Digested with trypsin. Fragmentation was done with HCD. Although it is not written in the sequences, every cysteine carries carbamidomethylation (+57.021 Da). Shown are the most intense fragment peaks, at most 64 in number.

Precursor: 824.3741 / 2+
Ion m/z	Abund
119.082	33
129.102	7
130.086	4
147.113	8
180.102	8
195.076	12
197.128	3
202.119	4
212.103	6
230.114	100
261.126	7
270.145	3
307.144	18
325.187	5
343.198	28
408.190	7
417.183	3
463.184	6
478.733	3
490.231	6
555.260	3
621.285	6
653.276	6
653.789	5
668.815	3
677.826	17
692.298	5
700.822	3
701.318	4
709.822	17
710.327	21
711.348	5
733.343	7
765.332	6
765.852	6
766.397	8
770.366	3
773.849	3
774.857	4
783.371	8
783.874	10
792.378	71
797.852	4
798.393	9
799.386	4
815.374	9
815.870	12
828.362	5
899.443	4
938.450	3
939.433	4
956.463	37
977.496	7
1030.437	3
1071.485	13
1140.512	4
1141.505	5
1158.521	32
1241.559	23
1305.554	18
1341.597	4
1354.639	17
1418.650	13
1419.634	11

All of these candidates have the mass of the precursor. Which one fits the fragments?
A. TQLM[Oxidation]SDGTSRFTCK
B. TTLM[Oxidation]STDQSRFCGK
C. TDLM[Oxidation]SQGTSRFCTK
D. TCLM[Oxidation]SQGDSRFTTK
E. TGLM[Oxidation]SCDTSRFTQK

TQLM[Oxidation]SDGTSRFTCK, choice A.

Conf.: high, 99%
Labelled peaks: {"147.113": "y1 +K", "307.144": "y2 +C", "408.190": "y3 +T", "555.260": "y4 +F", "711.348": "y5 +R", "798.393": "y6 +S", "899.443": "y7 +T", "956.463": "y8 +G", "478.733": "y8^2", "1071.485": "y9 +D", "1158.521": "y10 +S", "1305.554": "y11 +M[Oxidation]", "653.276": "y11^2", "1418.650": "y12 +L", "709.822": "y12^2", "773.849": "y13^2 +Q", "230.114": "b2 +TQ", "343.198": "b3 +L", "490.231": "b4 +M[Oxidation]", "692.298": "b6 +SD", "1341.597": "b12", "129.102": "y1-H2O", "130.086": "y1-NH3", "938.450": "y8-H2O", "939.433": "y8-NH3", "1140.512": "y10-H2O", "1141.505": "y10-NH3", "1241.559": "y11-CH4SO", "621.285": "y11-CH4SO^2", "1354.639": "y12-CH4SO", "677.826": "y12-CH4SO^2", "700.822": "y12-H2O^2", "701.318": "y12-NH3^2", "765.332": "y13-NH3^2", "212.103": "b2-H2O", "325.187": "b3-H2O", "202.119": "a2", "792.378": "prec-CH4SO^2", "815.374": "prec-H2O^2", "815.870": "prec-NH3^2", "261.126": "LM[Oxidation] internal", "463.184": "LM[Oxidation]SD internal", "710.327": "y12^2 isotope"}